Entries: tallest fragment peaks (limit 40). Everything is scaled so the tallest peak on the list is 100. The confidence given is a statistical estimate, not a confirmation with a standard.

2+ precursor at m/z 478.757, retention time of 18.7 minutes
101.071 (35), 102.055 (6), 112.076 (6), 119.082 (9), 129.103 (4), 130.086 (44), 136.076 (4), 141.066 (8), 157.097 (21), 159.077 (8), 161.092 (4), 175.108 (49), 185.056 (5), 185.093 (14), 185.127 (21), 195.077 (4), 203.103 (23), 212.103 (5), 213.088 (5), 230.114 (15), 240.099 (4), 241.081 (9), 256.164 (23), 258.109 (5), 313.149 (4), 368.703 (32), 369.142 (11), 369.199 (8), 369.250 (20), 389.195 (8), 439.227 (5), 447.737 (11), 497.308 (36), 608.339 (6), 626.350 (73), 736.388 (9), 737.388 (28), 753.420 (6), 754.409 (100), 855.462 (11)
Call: TTQEQLAR[+10.0083] - 0.99
Mods: a heavy SILAC label on R8
Formula: C32[13C]6H67N9[15N]4O15
Theoretical neutral mass: 955.4962 Da
Explained intensity: 73%
Bond coverage: 7 of 7
From protein: Ribosome-binding protein 1 (RRBP1, Q9P2E9)
Protein positions: 1376-1383
Protein's organism: Homo sapiens
Peak assignments:
101.071 35 imm. Q
102.055 6 imm. E
112.076 6 unknown
119.082 9 unknown
129.103 4 unknown
130.086 44 unknown
136.076 4 unknown
141.066 8 unknown
157.097 21 unknown
159.077 8 unknown
161.092 4 unknown
175.108 49 a2
185.056 5 unknown
185.093 14 b2-H2O
185.127 21 y1
195.077 4 unknown
203.103 23 b2
212.103 5 int. TQ-H2O
213.088 5 unknown
230.114 15 int. TQ
240.099 4 int. QE-H2O
241.081 9 unknown
256.164 23 y2
258.109 5 int. QE
313.149 4 b3-H2O
368.703 32 y6-H2O^2
369.142 11 unknown
369.199 8 unknown
369.250 20 y3
389.195 8 unknown
439.227 5 unknown
447.737 11 unknown
497.308 36 y4
608.339 6 y5-H2O
626.350 73 y5
736.388 9 unknown
737.388 28 y6-NH3
753.420 6 unknown
754.409 100 y6
855.462 11 y7

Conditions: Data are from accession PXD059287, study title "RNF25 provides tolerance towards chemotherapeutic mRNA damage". The specimen is from Homo sapiens. Proteolytic enzyme: trypsin. Mass spectrometer: Q Exactive Plus. Fragmentation method: HCD.